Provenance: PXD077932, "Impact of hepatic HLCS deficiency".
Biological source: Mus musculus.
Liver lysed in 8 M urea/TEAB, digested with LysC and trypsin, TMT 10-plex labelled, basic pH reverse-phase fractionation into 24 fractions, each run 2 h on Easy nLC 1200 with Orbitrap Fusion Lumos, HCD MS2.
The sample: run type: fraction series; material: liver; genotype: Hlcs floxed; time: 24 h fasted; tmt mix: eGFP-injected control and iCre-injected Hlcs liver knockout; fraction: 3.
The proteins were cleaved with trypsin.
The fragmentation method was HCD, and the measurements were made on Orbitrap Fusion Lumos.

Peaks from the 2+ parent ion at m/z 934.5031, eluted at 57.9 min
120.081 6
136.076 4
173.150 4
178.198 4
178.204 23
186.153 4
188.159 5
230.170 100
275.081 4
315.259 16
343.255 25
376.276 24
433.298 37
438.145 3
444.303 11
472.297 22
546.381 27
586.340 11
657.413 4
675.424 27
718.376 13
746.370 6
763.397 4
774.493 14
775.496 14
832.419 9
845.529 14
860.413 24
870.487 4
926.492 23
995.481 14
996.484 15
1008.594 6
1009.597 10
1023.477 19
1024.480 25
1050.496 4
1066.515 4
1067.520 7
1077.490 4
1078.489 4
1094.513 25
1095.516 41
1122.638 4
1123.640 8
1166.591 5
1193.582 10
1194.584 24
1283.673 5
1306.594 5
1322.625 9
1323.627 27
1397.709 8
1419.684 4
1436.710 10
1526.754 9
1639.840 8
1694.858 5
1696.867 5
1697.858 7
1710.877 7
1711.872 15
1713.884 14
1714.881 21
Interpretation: (tmt)-LENC(cam)NYAVELGK(tmt), 0.80; (tmt)-IENC(cam)NYAVELGK(tmt), 0.15
Mass alone cannot separate the I and L versions.
Precursor neutral mass: 1866.992 Da
Peak annotations for the leading candidate: 376.276 y1; 433.298 y2; 546.381 y3; 675.424 y4; 774.493 y5; 845.529 y6; 1008.594 y7; 1122.638 y8; 343.255 b1; 472.297 b2; 586.340 b3; 746.370 b4; 860.413 b5; 1023.477 b6; 1094.513 b7; 1193.582 b8; 1322.625 b9; 657.413 y4-H2O; 1077.490 b7-NH3; 315.259 a1; 444.303 a2; 718.376 a4; 832.419 a5; 995.481 a6; 1066.515 a7; 438.145 internal C(cam)NY; 136.076 imm Y; 230.170 whole tag; 996.484 a6 iso1; 1024.480 b6 iso1; 1078.489 b7-NH3 iso1